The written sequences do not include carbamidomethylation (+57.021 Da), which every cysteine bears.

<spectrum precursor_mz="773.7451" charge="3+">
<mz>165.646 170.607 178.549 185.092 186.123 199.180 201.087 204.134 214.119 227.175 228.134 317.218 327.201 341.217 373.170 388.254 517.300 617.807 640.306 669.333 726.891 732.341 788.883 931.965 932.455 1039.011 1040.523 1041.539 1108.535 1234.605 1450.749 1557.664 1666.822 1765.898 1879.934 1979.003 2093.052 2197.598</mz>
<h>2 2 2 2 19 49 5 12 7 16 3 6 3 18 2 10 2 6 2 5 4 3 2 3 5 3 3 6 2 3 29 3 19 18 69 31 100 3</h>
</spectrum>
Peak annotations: y19 2093.05 | y17 1879.93 | a2 199.18 | y18 1979.00 | y13 1450.75 | y2-H2O 186.12 | y15 1666.82 | b3 341.22 | y16 1765.90 | b2 227.18 | y2 204.13 | y4 388.25 | NV internal 214.12 | y3 317.22 | y12^2 669.33 | EA internal 201.09 | y17-NH3^2 931.97 | IN internal 228.13 | INV internal 327.20 | y5 517.30
Plausible peptides:
#1 LINVNVTDIRDESGYIEALGK - 99%
Formula: C101H167N27O35
Calculated monoisotopic mass: 2318.2118 Da
Error: +0.7 ppm
Explained intensity: 89%
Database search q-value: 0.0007
Measured neutral mass: 2318.213 Da

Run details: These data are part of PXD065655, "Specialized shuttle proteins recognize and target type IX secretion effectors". The origin of the sample is Flavobacterium johnsoniae. Cleavage enzyme: trypsin. Recorded on Q Exactive Plus. Note that fragments of known charge are reported as if singly charged.